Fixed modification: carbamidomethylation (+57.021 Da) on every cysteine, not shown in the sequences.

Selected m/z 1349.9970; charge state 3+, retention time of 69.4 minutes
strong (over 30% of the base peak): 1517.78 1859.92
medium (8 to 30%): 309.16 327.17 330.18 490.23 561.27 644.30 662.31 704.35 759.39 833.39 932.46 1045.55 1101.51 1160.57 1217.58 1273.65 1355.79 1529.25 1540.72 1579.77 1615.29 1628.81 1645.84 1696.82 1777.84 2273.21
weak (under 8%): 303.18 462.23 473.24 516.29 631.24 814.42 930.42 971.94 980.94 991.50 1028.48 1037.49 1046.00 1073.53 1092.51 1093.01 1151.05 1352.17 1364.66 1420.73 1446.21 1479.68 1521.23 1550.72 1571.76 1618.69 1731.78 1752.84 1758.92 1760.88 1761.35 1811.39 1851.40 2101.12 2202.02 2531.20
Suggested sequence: MVVPTQYATPAADRGNCDLQTLQPFLDLVEGMNVQR, secure
Modifications: only the fixed ones
Calculated mass: 4046.9652 Da
Mass error: +1.0 ppm
Share of listed intensity explained: 70%
Backbone bonds with an ion: 20 of 35
Protein: Slr2005 protein (slr2005, P73222)
Measured neutral mass: 4046.969 Da
Fragment annotation: 303.18 -> y2 | 309.16 -> int. PTQ-H2O | 327.17 -> int. PTQ | 330.18 -> b3 | 473.24 -> int. PFLD | 490.23 -> int. PTQY | 516.29 -> y4 | 561.27 -> int. PTQYA | 662.31 -> int. PTQYAT | 704.35 -> y6 | 759.39 -> y13++ | 814.42 -> y14-H2O++ | 833.39 -> y7 | 932.46 -> y8 | 991.50 -> b9 | 1045.55 -> y9 | 1160.57 -> y10 | 1273.65 -> y11 | 1352.17 -> y23++ | 1420.73 -> y12 | 1517.78 -> y13 | 1529.25 -> y27++ | 1579.77 -> y28++ | 1615.29 -> y29++ | 1628.81 -> y14-NH3 | 1645.84 -> y14 | 1696.82 -> y30++ | 1758.92 -> y15 | 1811.39 -> y32++ | 1851.40 -> y33-NH3++ | 1859.92 -> y33++ | 2101.12 -> y18 | 2531.20 -> b23

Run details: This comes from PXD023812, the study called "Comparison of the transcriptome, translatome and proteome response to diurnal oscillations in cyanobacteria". Sample origin: Synechocystis sp. PCC 6803 substr. GT-I. Conditions of this sample: strain: PCC 6803 substrain GT-I; material: cells; medium: BG-11; setting: turbidostat photobioreactor, artificial day-night light regime, 7% CO2. The peptides result from digestion with trypsin. How were the spectra acquired? On Q Exactive HF, using HCD.